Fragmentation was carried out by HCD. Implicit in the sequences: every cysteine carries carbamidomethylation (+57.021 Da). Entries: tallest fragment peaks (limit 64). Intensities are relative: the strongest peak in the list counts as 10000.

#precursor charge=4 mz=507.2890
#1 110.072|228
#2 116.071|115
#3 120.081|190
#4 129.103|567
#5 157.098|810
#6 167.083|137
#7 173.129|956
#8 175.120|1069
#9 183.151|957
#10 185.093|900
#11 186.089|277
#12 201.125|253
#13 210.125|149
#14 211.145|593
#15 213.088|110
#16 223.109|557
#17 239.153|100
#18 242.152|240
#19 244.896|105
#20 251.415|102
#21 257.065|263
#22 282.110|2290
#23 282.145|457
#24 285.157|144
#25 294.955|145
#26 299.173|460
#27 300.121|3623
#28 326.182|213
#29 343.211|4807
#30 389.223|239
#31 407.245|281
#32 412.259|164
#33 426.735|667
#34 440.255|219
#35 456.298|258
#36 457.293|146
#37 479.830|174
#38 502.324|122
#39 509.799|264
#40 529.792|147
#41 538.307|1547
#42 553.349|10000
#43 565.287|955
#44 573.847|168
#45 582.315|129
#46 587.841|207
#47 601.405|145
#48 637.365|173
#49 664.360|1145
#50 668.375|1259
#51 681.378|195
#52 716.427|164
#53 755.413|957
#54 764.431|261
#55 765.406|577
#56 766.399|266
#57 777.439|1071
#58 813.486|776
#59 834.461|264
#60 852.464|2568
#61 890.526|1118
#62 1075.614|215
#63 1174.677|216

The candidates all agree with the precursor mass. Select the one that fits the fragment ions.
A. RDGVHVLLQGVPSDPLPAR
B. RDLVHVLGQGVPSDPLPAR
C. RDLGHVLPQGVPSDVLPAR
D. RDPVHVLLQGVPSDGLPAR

A, i.e. RDGVHVLLQGVPSDPLPAR. Matching the b and y ions to the spectrum gives 18 for A, 14 for B, 3 for C and 3 for D.

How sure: confident
Fragment matches: 110.07 is imm(H), 129.10 is internal GV-28, 157.10 is internal GV, 167.08 is internal PS-18, 175.12 is y1, 183.15 is internal PL-28, 185.09 is internal PS, 186.09 is internal QG, 211.15 is internal PL, 213.09 is internal DP, 242.15 is internal LQ, 282.11 is internal PSD-18, 285.16 is internal QGV, 299.17 is internal LQG, 300.12 is internal PSD, 326.18 is y3-17, 343.21 is y3, 389.22 is b7(2+), 412.26 is internal LLQG, 426.74 is y8(2+), 456.30 is y4, 509.80 is b9(2+), 529.79 is b10-17(2+), 538.31 is b10(2+), 553.35 is y5, 565.29 is b5, 587.84 is b11(2+), 664.36 is b6, 668.38 is y6, 755.41 is y7, 777.44 is b7, 852.46 is y8, 890.53 is b8, 1075.61 is b10, 1174.68 is b11